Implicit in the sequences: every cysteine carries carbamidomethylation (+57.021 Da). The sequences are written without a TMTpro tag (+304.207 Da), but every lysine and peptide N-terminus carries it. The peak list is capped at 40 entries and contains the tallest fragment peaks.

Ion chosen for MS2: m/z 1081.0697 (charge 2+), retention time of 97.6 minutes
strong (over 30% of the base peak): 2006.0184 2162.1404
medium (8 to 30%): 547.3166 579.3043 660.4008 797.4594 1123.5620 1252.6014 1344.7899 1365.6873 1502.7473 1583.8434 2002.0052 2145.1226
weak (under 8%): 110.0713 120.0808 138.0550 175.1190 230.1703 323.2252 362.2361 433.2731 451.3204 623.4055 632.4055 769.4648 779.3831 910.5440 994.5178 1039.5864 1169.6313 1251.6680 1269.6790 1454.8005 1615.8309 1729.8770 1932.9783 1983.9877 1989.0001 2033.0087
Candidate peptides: {"GANLHLEETLAEFWAR": "99%"}
Mass error: -1.8 ppm; Intensity explained: 22%; Cleavages seen: 11 of 15; Protein match: Glypican-1 (Gpc1, P35053); Species: Rattus norvegicus; Neutral mass: 2160.125 Da; Residues whose order the peaks leave open: E8-T9, A11-E12, F13-A15
Assignments:
ion	m/z
b5	797.4594
b4	660.4008
b3	547.3166
y4	579.3043
y1	175.1190
b6	910.5440
b7	1039.5864
a4	632.4055
a5	769.4648
b9-H2O	1251.6680
y6	779.3831
b2	433.2731
imm(H)	110.0713
b1	362.2361
b9	1269.6790
imm(F)	120.0808

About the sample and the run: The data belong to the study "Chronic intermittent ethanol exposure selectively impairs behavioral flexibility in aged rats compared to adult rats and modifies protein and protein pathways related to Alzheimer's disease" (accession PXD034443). The sample is from Rattus norvegicus. The sample: material: hippocampus; time: young adult (8 weeks old at start); tmt mix: ethanol gavage and water gavage rats; fraction: 4. The enzyme used for digestion was trypsin. The peptides were measured on Q Exactive HF.